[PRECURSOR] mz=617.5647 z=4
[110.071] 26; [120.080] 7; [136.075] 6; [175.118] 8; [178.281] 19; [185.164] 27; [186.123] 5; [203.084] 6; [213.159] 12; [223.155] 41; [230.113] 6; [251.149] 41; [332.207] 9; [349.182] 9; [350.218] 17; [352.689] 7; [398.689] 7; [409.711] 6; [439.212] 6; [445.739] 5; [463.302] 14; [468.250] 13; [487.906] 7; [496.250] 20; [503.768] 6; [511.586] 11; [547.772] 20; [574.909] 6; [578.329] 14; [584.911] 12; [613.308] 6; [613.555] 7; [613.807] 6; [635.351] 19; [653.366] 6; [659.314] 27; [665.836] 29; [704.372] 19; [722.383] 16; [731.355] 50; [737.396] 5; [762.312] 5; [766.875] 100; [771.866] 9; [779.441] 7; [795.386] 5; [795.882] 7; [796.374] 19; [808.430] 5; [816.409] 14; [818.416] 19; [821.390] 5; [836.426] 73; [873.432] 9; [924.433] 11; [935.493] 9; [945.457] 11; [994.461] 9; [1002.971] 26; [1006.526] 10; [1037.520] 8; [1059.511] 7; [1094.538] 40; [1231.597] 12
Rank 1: HIVIDGSNVAMVHGLQHYFSSR 0.99
Modified residues: none | Elemental formula: C109H167N33O31S | Theoretical neutral mass: 2466.2226 Da | Share of listed intensity explained: 90% | Organism: Homo sapiens
Fragment annotation:
110.071	imm(H)
120.080	imm(F)
136.075	imm(Y)
175.118	y(1)
185.164	IV-CO internal
203.084	AM internal
213.159	IV internal
223.155	a(2)
251.149	b(2)
332.207	b(3)-H2O
349.182	y(3)
350.218	b(3)
352.689	b(7)-H2O 2+
398.689	y(6) 2+
409.711	b(8)-H2O 2+
439.212	AMVH internal
463.302	b(4)
468.250	b(9) 2+
487.906	y(12) 3+
496.250	y(4)
503.768	b(10) 2+
511.586	y(13) 3+
547.772	y(9) 2+
578.329	b(5)
613.308	prec-NH3 4+
613.555	prec-NH3 4+ isotope
613.807	prec-NH3 4+ 2nd isotope
635.351	b(6)
659.314	y(5)
665.836	y(11) 2+
704.372	b(7)-H2O
722.383	b(7)
731.355	y(12) 2+
766.875	y(13) 2+
796.374	y(6)
808.430	a(8)
816.409	y(14) 2+
818.416	b(8)-H2O
836.426	b(8)
873.432	y(15) 2+
924.433	y(7)
935.493	b(9)
945.457	y(17) 2+
994.461	y(18)-NH3 2+
1002.971	y(18) 2+
1006.526	b(10)
1037.520	y(8)
1059.511	y(19) 2+
1094.538	y(9)
1231.597	y(10)

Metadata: The sample under study is from Homo sapiens. The sample: strain: U2OS; material: cells; genotype: overexpression of TMEM55B-GFP; extract: GFP immunoprecipitation, gel bands. Peptides were produced with trypsin as the protease. Instrument used: Orbitrap Fusion Lumos. Fragmentation used: HCD.